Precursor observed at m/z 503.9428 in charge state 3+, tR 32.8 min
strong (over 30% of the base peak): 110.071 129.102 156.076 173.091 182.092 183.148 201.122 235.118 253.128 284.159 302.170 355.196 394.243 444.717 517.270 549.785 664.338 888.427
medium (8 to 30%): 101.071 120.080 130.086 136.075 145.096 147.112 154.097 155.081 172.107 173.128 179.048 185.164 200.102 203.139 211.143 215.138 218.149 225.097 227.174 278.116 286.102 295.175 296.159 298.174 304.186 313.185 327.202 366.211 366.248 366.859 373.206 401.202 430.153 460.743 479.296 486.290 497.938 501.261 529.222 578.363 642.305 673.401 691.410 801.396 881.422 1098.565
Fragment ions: y1 +K 147.112; y2 +A 218.149; y6 517.270; y7 +F 664.338; y8 +H 801.396; y8(2+) 401.202; y9 +S 888.427; y9(2+) 444.717; y10(2+) +I 501.261; y11 +P 1098.565; y11(2+) 549.785; b2 +QA 200.102; b3 +L 313.185; y1-H2O 129.102; y1-NH3 130.086; y2-NH3 201.122; b2-H2O 182.092; b3-H2O 295.175; b3-NH3 296.159; b4-H2O 394.243; b7-H2O 691.410; a1 101.071; a2 172.107; precursor-H2O(3+) 497.938; internal-PI-CO 183.148; internal-PI 211.143; internal-SH 225.097; internal-PIS 298.174; immonium H 110.071; immonium F 120.080
Best match: QALVPISHFGGGQAK
Certainty: secure, 99%
Runners-up: none
Mods: none | Monoisotopic mass: 1508.8100 Da | Precursor mass error: -2.2 ppm | Matched intensity: 57% | Bond coverage: 10 of 14 | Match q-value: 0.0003 | Stretches of unproven order: Q1-A2, G10-Q13

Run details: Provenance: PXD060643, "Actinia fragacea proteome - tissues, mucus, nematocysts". Sampled organism(s): Actinia fragacea. The protease used was trypsin. Acquired on Q Exactive HF with HCD.